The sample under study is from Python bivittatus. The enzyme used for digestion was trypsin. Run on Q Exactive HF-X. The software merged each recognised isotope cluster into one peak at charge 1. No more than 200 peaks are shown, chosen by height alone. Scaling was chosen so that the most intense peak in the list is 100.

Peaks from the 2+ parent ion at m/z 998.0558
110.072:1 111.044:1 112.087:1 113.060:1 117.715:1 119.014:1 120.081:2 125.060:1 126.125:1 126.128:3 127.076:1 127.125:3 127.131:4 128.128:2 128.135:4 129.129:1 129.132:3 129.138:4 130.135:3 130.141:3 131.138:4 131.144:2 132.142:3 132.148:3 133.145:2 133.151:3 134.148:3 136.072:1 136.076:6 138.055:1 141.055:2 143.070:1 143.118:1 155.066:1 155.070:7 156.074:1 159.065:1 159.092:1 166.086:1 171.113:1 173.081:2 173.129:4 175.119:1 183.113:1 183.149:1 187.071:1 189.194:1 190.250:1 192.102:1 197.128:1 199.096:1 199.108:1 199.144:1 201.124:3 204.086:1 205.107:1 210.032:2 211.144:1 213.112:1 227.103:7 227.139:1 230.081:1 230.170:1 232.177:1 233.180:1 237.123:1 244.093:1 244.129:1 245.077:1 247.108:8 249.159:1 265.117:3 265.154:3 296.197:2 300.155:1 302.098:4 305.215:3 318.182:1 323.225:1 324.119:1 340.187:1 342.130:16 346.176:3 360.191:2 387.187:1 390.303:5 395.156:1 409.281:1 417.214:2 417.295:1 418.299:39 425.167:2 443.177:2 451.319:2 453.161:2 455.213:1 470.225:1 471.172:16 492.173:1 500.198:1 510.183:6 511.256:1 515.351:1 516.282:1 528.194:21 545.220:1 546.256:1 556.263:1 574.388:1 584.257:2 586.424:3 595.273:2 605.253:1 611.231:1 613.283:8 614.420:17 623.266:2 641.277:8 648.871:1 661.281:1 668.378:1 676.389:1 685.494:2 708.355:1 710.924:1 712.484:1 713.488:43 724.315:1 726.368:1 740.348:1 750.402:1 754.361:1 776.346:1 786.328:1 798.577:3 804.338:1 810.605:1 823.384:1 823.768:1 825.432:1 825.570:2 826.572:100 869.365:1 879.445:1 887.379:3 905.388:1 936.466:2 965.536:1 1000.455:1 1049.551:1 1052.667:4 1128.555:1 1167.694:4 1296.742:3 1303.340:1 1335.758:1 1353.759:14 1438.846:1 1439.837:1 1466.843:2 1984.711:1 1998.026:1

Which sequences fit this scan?
(tmtpro)-LPVVLPEDEGIYTVF
Match probability: 99%

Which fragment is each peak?
826.57 = b5 | 713.49 = b4 | 418.30 = b1 | 528.19 = internal-PEDEG | 614.42 = b3 | 342.13 = internal-PED | 471.17 = internal-PEDE | 1353.76 = b10 | 641.28 = internal-PEDEGI | 247.11 = internal-YT-H2O | 227.10 = internal-PE | 136.08 = imm. Y | 390.30 = a1 | 1052.67 = b7 | 1167.69 = b8 | 127.13 = reporter | 173.13 = internal-TV-CO | 302.10 = internal-DEG | 128.14 = reporter | 129.14 = reporter | 131.14 = reporter | 201.12 = internal-TV | 127.13 = reporter | 798.58 = a5 | 133.15 = reporter | 126.13 = reporter | 1296.74 = b9 | 134.15 = reporter | 265.12 = internal-YT | 129.13 = reporter | 132.15 = reporter | 586.42 = a3 | 130.14 = reporter | 265.15 = y2 | 132.14 = reporter | 305.22 = whole tag | 130.14 = reporter | 1466.84 = b11 | 128.13 = reporter | 133.15 = reporter | 131.14 = reporter | 685.49 = a4 | 296.20 = internal-PVV | 120.08 = imm. F | 143.12 = internal-GI-CO | 199.11 = internal-PE-CO | 455.21 = internal-LPED | 245.08 = internal-ED | 171.11 = internal-GI | 409.28 = internal-PVVL | 166.09 = y1 | 237.12 = internal-YT-CO | 197.13 = internal-PV | 1438.85 = a11 | 187.07 = internal-EG | 511.26 = y4-H2O | 515.35 = b2 | 340.19 = internal-LPE | 300.16 = internal-EGI | 324.12 = internal-PED-H2O | 183.11 = internal-TV-H2O | 199.14 = internal-VV | 1335.76 = b10-H2O | 211.14 = internal-LP | 183.15 = internal-LP-CO | 126.13 = reporter | 129.13 = reporter

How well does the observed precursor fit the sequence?
Calc. m/z 998.0541, error +1.7 ppm.